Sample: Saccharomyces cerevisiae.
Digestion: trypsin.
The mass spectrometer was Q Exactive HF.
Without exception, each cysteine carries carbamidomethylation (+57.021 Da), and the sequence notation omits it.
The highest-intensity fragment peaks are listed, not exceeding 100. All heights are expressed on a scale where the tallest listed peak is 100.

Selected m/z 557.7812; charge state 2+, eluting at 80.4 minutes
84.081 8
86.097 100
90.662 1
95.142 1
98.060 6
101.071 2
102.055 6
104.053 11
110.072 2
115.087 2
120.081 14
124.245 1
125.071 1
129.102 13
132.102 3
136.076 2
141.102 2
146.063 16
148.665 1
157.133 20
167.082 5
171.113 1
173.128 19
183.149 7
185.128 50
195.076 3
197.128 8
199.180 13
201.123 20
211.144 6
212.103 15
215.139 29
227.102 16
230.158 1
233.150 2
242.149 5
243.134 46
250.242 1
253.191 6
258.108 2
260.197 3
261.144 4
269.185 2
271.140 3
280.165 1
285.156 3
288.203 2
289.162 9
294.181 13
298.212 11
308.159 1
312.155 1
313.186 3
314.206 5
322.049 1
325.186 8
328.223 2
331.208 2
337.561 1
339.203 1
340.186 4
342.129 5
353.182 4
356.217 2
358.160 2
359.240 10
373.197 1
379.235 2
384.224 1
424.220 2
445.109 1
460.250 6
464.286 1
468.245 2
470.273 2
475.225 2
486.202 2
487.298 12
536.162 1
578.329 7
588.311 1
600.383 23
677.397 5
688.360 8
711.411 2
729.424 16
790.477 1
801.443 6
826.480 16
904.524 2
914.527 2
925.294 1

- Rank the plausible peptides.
  (+42.01)-MDPELQAIR (almost certain)

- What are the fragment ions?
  [(86.10, "imm(L/I)"), (600.38, "y5+"), (146.06, "a1+"), (826.48, "y7+"), (729.42, "y6+"), (487.30, "y4+"), (104.05, "imm(M)"), (359.24, "y3+"), (102.06, "imm(E)"), (342.13, "internal DPE"), (340.19, "internal PEL"), (313.19, "internal LQA"), (288.20, "y2+"), (470.27, "y4-NH3+"), (711.41, "y6-H2O+"), (101.07, "imm(Q)"), (468.25, "internal PELQ")]